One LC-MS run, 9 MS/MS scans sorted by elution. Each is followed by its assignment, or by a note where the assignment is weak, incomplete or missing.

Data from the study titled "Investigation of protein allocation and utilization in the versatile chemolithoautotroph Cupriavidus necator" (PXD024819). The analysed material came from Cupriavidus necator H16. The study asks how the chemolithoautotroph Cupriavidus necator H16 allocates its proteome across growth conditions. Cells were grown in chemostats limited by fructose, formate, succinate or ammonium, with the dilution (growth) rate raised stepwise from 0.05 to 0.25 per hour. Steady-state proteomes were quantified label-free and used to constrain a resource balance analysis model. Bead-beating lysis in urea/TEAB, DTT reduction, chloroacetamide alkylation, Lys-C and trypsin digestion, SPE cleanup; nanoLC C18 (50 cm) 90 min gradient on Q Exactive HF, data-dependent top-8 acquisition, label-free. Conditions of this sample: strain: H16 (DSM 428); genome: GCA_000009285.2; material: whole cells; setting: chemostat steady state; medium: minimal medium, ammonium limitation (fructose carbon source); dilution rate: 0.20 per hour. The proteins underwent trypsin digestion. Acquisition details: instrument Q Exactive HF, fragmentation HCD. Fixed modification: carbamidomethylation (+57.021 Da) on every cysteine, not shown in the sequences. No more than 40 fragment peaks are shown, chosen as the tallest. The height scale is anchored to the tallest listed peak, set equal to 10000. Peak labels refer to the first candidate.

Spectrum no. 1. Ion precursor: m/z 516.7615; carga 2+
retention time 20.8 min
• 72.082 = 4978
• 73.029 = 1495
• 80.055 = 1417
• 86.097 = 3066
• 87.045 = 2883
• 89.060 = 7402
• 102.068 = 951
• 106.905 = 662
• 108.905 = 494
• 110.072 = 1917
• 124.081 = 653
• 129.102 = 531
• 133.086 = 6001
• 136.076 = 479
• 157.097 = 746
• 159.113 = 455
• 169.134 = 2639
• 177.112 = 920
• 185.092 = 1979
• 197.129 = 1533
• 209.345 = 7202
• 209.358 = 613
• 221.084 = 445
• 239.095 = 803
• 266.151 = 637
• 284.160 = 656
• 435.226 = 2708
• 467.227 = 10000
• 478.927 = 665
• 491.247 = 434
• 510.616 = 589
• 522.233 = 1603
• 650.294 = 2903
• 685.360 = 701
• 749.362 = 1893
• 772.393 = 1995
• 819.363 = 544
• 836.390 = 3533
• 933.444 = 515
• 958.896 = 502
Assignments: y(4) at 522.233; y(5) +Q at 650.294; y(6) +V at 749.362; y(7) +S at 836.390; y(8) +P at 933.444; y(8)^2 at 467.227; b(2) +VP at 197.129; b(3) +S at 284.160; y(6)-CH4SO at 685.360; y(7)-CH4SO at 772.393; y(7)-NH3 at 819.363; y(8)-CH4SO^2 at 435.226; b(3)-H2O at 266.151; a(2) at 169.134; V immonium at 72.082
Call: VPSVQAM(ox)ER (very high, 99%)
Molecular formula: C42H73N13O15S
Protein's organism: Cupriavidus necator

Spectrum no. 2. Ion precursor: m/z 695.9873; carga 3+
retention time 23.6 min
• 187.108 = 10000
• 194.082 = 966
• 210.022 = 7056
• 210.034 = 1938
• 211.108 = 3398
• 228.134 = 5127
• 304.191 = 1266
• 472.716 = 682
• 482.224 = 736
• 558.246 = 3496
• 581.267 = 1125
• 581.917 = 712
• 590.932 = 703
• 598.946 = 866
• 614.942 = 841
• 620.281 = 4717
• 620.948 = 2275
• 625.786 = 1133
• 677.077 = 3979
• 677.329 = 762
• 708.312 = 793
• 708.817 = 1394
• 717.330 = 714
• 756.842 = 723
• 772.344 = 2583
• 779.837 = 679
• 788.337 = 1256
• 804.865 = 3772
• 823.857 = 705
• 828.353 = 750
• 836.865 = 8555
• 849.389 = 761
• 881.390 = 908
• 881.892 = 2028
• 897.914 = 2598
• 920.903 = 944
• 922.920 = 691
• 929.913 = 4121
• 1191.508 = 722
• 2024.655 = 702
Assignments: y(2) +PA at 187.108; y(5) +HQE at 581.267; y(16)^2 at 881.390; y(17)^2 +P at 929.913; y(17)^3 at 620.281; b(2) +VQ at 228.134; y(6)-NH3 at 677.329; y(14)-H2O^2 at 788.337; y(15)-H2O^2 at 823.857; y(16)-CH4SO^2 at 849.389; y(17)-CH4SO^2 at 897.914; y(17)-H2O^2 at 920.903; b(2)-NH3 at 211.108; internal-PPASE at 482.224
Call: VQPPASEPM(ox)HGMNIHQEPA (very low, 30%); or VQPPASEPMHGM(ox)NIHQEPA (very low, 30%)
The fragments leave the site open.

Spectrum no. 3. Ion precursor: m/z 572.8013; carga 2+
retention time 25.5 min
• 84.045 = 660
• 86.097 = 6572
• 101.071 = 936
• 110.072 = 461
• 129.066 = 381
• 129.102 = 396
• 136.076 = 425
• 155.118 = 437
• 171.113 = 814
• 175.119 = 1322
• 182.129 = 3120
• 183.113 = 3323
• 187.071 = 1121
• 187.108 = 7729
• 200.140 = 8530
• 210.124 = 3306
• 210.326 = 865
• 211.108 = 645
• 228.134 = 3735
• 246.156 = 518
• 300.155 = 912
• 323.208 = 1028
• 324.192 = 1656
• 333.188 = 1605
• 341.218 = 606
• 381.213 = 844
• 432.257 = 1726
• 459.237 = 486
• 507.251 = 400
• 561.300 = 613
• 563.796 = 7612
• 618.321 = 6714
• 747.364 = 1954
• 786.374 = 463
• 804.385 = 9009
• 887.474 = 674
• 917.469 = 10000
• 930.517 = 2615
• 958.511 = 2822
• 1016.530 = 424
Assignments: y(1) +R at 175.119; y(2) +A at 246.156; y(3) +S at 333.188; y(4) +V at 432.257; y(5) +E at 561.300; y(6) +G at 618.321; y(7) +E at 747.364; y(8) +G at 804.385; y(9) +L at 917.469; y(9)^2 at 459.237; y(10) +V at 1016.530; b(2) +QV at 228.134; b(3) +L at 341.218; y(8)-H2O at 786.374; b(2)-H2O at 210.124; b(2)-NH3 at 211.108; b(3)-H2O at 323.208; b(3)-NH3 at 324.192; b(4)-NH3 at 381.213; a(1) at 101.071; a(2) at 200.140; p-H2O^2 at 563.796; internal-LG at 171.113; internal-GE at 187.071; internal-VS at 187.108; internal-LGE at 300.155; E-H2O immonium at 84.045; L/I immonium at 86.097
Call: QVLGEGEVSAR (very high, 99%)
Molecular formula: C47H81N15O18
Protein's organism: Cupriavidus necator

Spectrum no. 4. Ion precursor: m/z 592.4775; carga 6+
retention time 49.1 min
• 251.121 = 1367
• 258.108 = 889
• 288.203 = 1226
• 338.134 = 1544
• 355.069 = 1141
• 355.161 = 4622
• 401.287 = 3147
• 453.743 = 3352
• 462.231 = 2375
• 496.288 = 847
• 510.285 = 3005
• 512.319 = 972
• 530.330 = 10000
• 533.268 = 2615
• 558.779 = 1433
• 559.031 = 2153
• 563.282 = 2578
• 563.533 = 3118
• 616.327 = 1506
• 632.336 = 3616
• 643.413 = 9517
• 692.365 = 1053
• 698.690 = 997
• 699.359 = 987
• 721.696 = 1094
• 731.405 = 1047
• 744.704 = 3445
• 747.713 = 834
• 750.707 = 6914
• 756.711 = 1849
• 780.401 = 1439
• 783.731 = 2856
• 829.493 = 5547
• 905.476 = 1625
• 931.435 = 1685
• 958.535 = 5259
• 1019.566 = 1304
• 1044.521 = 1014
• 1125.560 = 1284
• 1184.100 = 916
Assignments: y(2) +IR at 288.203; y(3) +I at 401.287; y(4) +E at 530.330; y(5) +L at 643.413; y(6) +W at 829.493; y(7) +E at 958.535; b(4) at 512.319; b(7)^2 +HEQ at 453.743; b(8) +I at 1019.566; b(8)^2 at 510.285; b(10)^2 +PD at 616.327; b(18)^3 at 698.690; b(20)^3 +SS at 756.711; b(21)^2 +V at 1184.100; b(20)-H2O^2 at 1125.560; internal-EQ at 258.108; internal-PQE at 355.161
Call: IREIHEQIPDTHLVMHGSSSVPQEWLEIIR (high, 90%)
Molecular formula: C157H249N45O47S

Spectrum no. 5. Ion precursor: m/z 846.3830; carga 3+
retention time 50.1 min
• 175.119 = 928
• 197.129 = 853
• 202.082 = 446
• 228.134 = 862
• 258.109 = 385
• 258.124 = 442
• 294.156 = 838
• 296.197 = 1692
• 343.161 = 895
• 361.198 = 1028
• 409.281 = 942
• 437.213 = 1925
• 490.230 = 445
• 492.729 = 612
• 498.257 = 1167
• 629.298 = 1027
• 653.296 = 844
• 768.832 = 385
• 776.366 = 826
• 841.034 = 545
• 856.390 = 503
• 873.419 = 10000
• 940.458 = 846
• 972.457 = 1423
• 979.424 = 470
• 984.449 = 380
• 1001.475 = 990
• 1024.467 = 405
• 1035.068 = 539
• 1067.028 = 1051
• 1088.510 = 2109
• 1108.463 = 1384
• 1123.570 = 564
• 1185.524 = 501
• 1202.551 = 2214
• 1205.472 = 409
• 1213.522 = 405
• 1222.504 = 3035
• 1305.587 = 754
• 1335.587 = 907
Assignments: y(1) +R at 175.119; y(2) +W at 361.198; y(3) +H at 498.257; y(4) +M at 629.298; y(5) +F at 776.366; y(6) +P at 873.419; y(6)^2 at 437.213; y(7) +Q at 1001.475; y(8) +S at 1088.510; y(9) +N at 1202.551; y(16)^2 at 1024.467; b(3) +GGL at 228.134; b(4) +D at 343.161; b(5) +F at 490.230; b(9) at 979.424; b(10) +E at 1108.463; b(11) +N at 1222.504; b(12) +I at 1335.587; b(14)^2 +NS at 768.832; y(6)-NH3 at 856.390; y(7)-NH3 at 984.449; y(7)-NH3^2 at 492.729; y(9)-NH3 at 1185.524; b(11)-NH3 at 1205.472; internal-NS at 202.082
Call: GGLDFMKDDENINSQPFMHWR (very high, 99%)
Molecular formula: C111H161N31O34S2

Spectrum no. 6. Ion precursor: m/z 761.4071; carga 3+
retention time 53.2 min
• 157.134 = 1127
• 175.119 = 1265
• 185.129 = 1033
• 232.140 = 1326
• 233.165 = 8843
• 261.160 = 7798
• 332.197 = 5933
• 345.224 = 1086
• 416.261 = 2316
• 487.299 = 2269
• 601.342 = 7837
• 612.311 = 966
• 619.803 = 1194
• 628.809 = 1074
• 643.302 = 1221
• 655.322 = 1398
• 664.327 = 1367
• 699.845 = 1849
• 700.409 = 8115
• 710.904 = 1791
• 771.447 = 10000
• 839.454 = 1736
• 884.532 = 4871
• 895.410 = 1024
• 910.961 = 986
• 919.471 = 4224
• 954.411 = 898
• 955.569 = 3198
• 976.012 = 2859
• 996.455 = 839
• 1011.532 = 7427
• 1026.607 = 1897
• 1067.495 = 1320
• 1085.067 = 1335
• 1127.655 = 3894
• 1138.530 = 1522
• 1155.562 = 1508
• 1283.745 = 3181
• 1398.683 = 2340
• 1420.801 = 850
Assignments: y(1) +R at 175.119; y(2) +G at 232.140; y(3) +L at 345.224; y(4) +A at 416.261; y(5) +A at 487.299; y(6) +N at 601.342; y(7) +V at 700.409; y(8) +A at 771.447; y(9) +L at 884.532; y(10) +A at 955.569; y(11) +A at 1026.607; y(12) +T at 1127.655; y(14) +GV at 1283.745; y(15) +H at 1420.801; y(15)^2 at 710.904; y(18)^2 +GEA at 839.454; y(19)^2 +C at 919.471; y(20)^2 +L at 976.012; y(21)^2 +A at 1011.532; y(22)^2 +F at 1085.067; b(2) +LF at 261.160; b(3) +A at 332.197; b(11) at 1155.562; b(12)^2 +T at 628.809; b(13)^2 +A at 664.327; b(14) +A at 1398.683; b(14)^2 at 699.845; y(19)-NH3^2 at 910.961; b(12)-H2O^2 at 619.803; b(13)-H2O^2 at 655.322; a(2) at 233.165; internal-AL-CO at 157.134; internal-AL at 185.129
Call: LFALCGEAHGVTAALAVNAALGR (very high, 99%)
Molecular formula: C100H164N30O29S
Protein's organism: Cupriavidus necator

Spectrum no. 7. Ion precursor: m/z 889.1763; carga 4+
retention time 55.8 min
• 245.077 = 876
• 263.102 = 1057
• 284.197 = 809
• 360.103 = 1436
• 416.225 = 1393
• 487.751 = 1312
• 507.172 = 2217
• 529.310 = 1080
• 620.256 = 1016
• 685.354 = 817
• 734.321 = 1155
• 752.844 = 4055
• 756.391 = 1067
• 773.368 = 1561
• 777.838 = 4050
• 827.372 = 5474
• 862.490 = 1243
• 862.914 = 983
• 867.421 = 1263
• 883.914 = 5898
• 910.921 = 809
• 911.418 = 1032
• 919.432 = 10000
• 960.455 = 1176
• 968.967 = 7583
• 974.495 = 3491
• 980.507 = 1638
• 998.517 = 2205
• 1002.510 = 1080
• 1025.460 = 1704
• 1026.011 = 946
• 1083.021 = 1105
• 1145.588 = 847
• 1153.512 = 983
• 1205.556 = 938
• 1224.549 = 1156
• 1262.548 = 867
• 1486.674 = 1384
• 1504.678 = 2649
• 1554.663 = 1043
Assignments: y(6) at 773.368; y(8) +HD at 1025.460; y(9) +Q at 1153.512; y(10) +A at 1224.549; y(12)^2 +NE at 734.321; y(13) +S at 1554.663; y(13)^2 at 777.838; y(14)^2 +V at 827.372; y(15)^2 +I at 883.914; y(16)^2 +A at 919.432; y(17)^2 +V at 968.967; y(19)^2 +DI at 1083.021; b(6) at 685.354; b(7) +A at 756.391; b(9) +EI at 998.517; b(10) +F at 1145.588; b(13) +DED at 1504.678; b(13)^2 at 752.844; y(16)-NH3^2 at 910.921; y(17)-NH3^2 at 960.455; b(8)-H2O at 867.421; b(9)-H2O at 980.507; b(13)-H2O at 1486.674; internal-DE at 245.077; internal-FD at 263.102; internal-IVA at 284.197; internal-DED at 360.103; internal-FDED at 507.172; y(16)-NH3^2 13C at 911.418
Call: ELADQKAEIFDEDIVAIVSNEAQHDANEHFR (very high, 99%)
Molecular formula: C153H233N43O55
Protein's organism: Cupriavidus necator

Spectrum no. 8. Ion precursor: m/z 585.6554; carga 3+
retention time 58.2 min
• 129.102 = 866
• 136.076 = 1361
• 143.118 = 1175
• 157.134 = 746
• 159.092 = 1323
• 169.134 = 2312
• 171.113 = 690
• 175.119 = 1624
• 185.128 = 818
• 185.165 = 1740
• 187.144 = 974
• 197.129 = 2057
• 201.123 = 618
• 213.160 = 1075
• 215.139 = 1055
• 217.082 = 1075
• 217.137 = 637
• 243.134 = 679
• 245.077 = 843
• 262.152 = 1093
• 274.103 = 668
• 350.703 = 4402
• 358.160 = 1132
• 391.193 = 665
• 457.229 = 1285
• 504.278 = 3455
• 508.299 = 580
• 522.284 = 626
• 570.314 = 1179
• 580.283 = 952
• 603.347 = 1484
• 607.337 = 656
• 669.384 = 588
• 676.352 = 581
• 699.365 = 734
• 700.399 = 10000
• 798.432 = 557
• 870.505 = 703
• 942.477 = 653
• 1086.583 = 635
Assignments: y(1) +R at 175.119; y(2) +S at 262.152; y(3) +E at 391.193; y(4) +L at 504.278; y(5) +V at 603.347; y(6) +P at 700.399; y(6)^2 at 350.703; y(8) +GL at 870.505; y(10) +SE at 1086.583; b(2) +LV at 213.160; b(4) +DE at 457.229; b(5) +L at 570.314; b(6) +V at 669.384; b(9) +SEG at 942.477; a(2) at 185.165; internal-GL-CO at 143.118; internal-PV-CO at 169.134; internal-GL at 171.113; internal-PV at 197.129; internal-EL-CO at 215.139; internal-SE at 217.082; internal-EL at 243.134; internal-DE at 245.077; internal-SEG at 274.103; internal-DEL at 358.160
Call: LVDELVSEGLPVLESR (very high, 99%)
Molecular formula: C77H131N19O27
Protein's organism: Cupriavidus necator

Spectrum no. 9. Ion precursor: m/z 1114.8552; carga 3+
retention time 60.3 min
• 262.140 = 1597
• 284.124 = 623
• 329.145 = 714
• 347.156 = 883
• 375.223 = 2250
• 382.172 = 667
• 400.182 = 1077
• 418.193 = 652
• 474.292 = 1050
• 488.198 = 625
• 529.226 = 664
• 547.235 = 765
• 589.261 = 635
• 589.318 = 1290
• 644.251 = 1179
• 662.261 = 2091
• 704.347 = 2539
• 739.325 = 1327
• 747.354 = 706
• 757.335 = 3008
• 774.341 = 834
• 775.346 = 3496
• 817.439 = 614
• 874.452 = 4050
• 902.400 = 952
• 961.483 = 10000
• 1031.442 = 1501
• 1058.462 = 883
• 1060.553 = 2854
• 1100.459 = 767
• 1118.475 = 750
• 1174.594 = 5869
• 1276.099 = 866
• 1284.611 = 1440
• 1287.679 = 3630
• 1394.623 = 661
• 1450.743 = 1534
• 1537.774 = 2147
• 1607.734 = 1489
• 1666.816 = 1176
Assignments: y(2) +DK at 262.140; y(3) +L at 375.223; y(4) +V at 474.292; y(5) +D at 589.318; y(6) +D at 704.347; y(8) +GI at 874.452; y(9) +S at 961.483; y(10) +V at 1060.553; y(11) +N at 1174.594; y(12) +L at 1287.679; y(13) +Y at 1450.743; y(14) +S at 1537.774; y(15) +E at 1666.816; y(24)^2 at 1284.611; b(4) at 347.156; b(5) +A at 418.193; b(6) +E at 547.235; b(7) +D at 662.261; b(8) +L at 775.346; b(11) +PDA at 1058.462; y(24)-NH3^2 at 1276.099; b(4)-H2O at 329.145; b(5)-H2O at 400.182; b(6)-H2O at 529.226; b(7)-H2O at 644.251; b(8)-H2O at 757.335; a(8) at 747.354; internal-PDA at 284.124; internal-PDASFA at 589.261
Call: SSATAEDLPDASFAGQQESYLNVSGIDDVLDK (very high, 99%)
Molecular formula: C142H220N36O57
Protein's organism: Cupriavidus necator